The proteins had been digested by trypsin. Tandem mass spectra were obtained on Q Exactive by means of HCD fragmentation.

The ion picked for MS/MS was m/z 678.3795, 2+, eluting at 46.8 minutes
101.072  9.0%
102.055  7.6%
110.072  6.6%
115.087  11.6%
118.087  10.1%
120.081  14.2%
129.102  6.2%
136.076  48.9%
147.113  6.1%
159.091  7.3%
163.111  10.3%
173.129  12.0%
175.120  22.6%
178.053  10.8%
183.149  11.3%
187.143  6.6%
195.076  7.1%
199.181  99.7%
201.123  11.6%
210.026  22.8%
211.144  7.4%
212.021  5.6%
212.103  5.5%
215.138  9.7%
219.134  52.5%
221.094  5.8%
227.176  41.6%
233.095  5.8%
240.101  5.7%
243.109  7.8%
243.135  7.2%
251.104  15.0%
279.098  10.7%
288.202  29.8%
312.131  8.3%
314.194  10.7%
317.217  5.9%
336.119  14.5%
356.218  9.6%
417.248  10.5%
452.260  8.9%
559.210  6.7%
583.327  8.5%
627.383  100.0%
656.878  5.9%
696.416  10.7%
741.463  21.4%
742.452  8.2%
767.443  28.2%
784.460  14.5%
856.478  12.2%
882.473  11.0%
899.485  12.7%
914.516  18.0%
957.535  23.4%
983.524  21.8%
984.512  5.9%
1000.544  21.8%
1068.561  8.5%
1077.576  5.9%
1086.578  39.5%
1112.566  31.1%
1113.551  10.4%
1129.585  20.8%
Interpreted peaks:
| m/z | ion |
|---|---|
| 175.12 | y(1) +R |
| 288.20 | y(2) +I |
| 417.25 | y(3) +E |
| 627.38 | y(5) +PL |
| 314.19 | y(5) 2+ |
| 784.46 | y(6) +R(cit) |
| 899.49 | y(7) +D |
| 1000.54 | y(8) +T |
| 1129.59 | y(9) +E |
| 227.18 | b(2) +LL |
| 356.22 | b(3) +E |
| 1068.56 | b(9) |
| 767.44 | y(6)-NH3 |
| 882.47 | y(7)-NH3 |
| 983.52 | y(8)-NH3 |
| 1112.57 | y(9)-NH3 |
| 199.18 | a(2) |
| 183.15 | internal-PL-CO |
| 211.14 | internal-PL |
| 215.14 | internal-LE-CO |
| 243.14 | internal-LE |
| 102.06 | imm(E) |
Likeliest peptide: LLETDR(cit)PLEIR (90%)
Molecular formula: C59H102N16O20; Calculated mass: 1354.7456 Da; Error: -0.9 ppm; Bonds covered: 8 of 10; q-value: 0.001; Observed mass: 1354.744 Da; Order not fixed by the main ion series: P7-L8